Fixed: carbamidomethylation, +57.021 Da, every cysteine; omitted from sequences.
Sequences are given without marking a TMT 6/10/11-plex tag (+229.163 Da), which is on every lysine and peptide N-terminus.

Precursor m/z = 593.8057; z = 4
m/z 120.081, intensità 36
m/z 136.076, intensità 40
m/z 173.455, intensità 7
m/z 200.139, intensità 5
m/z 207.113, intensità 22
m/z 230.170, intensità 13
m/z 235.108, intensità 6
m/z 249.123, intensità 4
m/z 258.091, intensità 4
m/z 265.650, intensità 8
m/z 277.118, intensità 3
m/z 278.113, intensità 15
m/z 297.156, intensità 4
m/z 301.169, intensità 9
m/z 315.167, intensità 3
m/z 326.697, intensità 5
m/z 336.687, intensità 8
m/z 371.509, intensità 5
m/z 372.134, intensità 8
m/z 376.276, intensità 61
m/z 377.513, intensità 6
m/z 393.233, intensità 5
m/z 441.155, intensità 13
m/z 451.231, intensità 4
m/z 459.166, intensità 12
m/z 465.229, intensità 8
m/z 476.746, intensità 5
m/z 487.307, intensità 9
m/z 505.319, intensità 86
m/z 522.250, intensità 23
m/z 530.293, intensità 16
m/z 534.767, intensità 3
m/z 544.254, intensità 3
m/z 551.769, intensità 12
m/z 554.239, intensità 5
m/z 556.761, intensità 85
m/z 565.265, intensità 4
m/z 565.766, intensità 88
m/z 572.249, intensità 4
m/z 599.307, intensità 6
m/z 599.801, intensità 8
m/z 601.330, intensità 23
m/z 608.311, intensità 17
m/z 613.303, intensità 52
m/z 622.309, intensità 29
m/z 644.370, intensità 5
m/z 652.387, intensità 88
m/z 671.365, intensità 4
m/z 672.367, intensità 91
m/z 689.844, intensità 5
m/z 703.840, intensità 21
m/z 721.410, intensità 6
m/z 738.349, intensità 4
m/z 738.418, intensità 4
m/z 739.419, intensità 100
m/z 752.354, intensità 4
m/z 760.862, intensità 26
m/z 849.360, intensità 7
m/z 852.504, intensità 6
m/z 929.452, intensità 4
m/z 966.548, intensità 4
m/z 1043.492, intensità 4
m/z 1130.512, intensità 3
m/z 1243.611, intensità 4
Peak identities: 376.276 y1+, 505.319 y2+, 652.387 y3+, 326.697 y3++, 739.419 y4+, 852.504 y5+, 966.548 y6+, 393.233 b1+, 530.293 b2+, 265.650 b2++, 601.330 b3+, 301.169 b3++, 672.367 b4+, 336.687 b4++, 929.452 b6+, 465.229 b6++, 1043.492 b7+, 522.250 b7++, 565.766 b8++, 1243.611 b9+, 622.309 b9++, 703.840 b10++, 760.862 b11++, 487.307 y2-H2O+, 721.410 y4-H2O+, 556.761 b8-H2O++, 613.303 b9-H2O++, 752.354 b11-NH3++, 644.370 a4+, 207.113 int(SF-CO), 235.108 int(SF), 249.123 int(FE-CO), 258.091 int(PC), 277.118 int(FE), 278.113 int(YN), 297.156 int(NSI-H2O), 315.167 int(NSI), 372.134 int(PCN), 459.166 int(PCNS), 572.249 int(PCNSI), 120.081 immonium F, 136.076 immonium Y, 230.170 intact tag
Possible peptides:
1. YHAAPCNSIYNISFEK	99%
Elemental formula: C102[13C]8H164N24[15N]2O30S; Theoretical neutral mass: 2371.2036 Da; Error: -4.2 ppm; Explained intensity: 89%; Bonds covered: 14 of 15; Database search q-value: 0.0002; Protein: Zona pellucida-binding protein 1 (ZPBP, Q9BS86); Protein positions: 177-192; Taxon: Homo sapiens

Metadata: Species of origin: Homo sapiens. Recorded for this sample: material: sperm from semen; clinical group: normal. The digest was prepared with trypsin. Mass spectrometer Orbitrap Fusion, fragmentation HCD.